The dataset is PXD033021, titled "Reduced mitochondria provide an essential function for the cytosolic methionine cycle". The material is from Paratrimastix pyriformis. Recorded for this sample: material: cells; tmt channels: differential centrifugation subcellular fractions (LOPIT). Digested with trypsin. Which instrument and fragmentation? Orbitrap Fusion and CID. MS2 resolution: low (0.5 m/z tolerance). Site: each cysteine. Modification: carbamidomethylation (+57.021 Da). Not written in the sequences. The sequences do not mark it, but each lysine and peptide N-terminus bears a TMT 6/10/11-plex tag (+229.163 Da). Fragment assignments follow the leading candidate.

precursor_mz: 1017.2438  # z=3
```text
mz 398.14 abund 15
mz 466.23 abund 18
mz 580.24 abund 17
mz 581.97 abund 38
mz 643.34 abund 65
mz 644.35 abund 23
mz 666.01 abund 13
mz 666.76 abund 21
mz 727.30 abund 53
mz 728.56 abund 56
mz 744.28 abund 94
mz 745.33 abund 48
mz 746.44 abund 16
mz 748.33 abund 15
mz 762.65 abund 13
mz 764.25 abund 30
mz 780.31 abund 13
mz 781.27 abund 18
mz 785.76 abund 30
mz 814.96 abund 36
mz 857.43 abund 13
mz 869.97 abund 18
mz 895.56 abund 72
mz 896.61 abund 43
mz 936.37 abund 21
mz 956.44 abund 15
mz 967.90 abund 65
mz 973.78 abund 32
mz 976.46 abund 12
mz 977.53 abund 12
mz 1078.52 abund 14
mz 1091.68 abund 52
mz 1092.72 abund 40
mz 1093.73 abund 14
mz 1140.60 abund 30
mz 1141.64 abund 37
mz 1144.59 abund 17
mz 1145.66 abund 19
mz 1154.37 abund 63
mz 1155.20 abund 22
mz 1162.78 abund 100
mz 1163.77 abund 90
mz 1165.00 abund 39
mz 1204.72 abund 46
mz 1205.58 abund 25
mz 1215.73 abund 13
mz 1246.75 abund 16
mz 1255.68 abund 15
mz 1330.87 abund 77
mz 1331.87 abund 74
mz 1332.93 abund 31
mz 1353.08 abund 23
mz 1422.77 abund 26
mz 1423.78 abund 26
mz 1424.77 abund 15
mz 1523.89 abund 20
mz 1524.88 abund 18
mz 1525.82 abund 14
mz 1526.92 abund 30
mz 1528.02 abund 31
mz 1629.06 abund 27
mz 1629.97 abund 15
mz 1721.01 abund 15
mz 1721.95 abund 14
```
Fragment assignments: 1162.78 = b(10), 744.28 = y(7), 1163.77 = b(10) iso1, 1330.87 = b(12), 1331.87 = b(12) iso1, 895.56 = b(7), 643.34 = y(6), 1091.68 = b(9), 745.33 = y(7) iso1, 896.61 = b(7) iso1, 1092.72 = b(9) iso1, 581.97 = b(10)^2, 814.96 = b(15)^2, 1528.02 = b(14) iso1, 1140.60 = y(11), 764.25 = b(14)^2, 1526.92 = b(14), 1422.77 = y(14), 1423.78 = y(14) iso1, 644.35 = y(6) iso1, 1523.89 = y(15), 1524.88 = y(15) iso1, 1144.59 = b(22)-H2O^2 or b(10)-H2O, 666.01 = b(12)^2, 857.43 = y(8)
Best match: LTLGLPAPVAPAPVTPANPDAITPQATLN, fairly high, 90%
PTMs: only the fixed ones | Mass error: +1.1 ppm | Intensity explained: 54% | Bonds covered: 10 of 28 | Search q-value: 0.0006 | Neutral mass: 3048.710 Da | Cleavage: one end was not made by the enzyme | Stretches of unproven order: L1-A7, P8-V9, P11-A12, P13-V14, P16-N18, P19-A21, P24-N29